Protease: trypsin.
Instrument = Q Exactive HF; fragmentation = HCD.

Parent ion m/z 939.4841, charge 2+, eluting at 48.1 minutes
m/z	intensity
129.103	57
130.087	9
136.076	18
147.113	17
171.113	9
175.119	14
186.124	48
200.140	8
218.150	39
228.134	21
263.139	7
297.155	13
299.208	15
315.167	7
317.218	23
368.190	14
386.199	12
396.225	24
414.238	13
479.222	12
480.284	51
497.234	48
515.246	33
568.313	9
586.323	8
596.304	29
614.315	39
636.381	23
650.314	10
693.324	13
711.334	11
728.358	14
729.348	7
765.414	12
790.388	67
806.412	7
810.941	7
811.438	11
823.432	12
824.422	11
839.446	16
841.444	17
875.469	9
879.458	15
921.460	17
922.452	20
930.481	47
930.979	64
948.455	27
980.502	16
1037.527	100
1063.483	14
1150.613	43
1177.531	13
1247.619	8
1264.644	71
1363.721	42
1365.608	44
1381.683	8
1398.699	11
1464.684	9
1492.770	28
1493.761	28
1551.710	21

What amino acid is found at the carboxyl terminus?
K (lysine).

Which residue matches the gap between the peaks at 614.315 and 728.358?
It works out to 114.043, which fits asparagine (N) (residue mass 114.043).

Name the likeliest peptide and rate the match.
* EAGKEVNLGTNEGVYVAK, 99%

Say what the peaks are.
y1-H2O = 129.103, y1-NH3 = 130.087, Imm-Y = 136.076, y1 = 147.113, internal-LG = 171.113, internal-GK = 186.124, y2-H2O = 200.140, y2 = 218.150, internal-NL = 228.134, internal-VY = 263.139, internal-GKE-H2O = 297.155, y3-H2O = 299.208, internal-GKE = 315.167, y3 = 317.218, b4-H2O = 368.190, internal-GKEV = 414.238, y4 = 480.284, b5-H2O = 497.234, b5 = 515.246, a6 = 586.323, b6-H2O = 596.304, b6 = 614.315, b13 2+ = 650.314, b7-NH3 = 711.334, b7 = 728.358, y7 = 765.414, y15 2+ = 810.941, y15 2+ isotope = 811.438, b8-H2O = 823.432, b8-NH3 = 824.422, y16 2+ = 839.446, b8 = 841.444, y8 = 879.458, precursor-H2O 2+ = 930.481, precursor-NH3 2+ = 930.979, y9 = 980.502, y10 = 1037.527, y11 = 1150.613, y12-NH3 = 1247.619, y12 = 1264.644, y13 = 1363.721, b14 = 1398.699, y14 = 1492.770, y14 isotope = 1493.761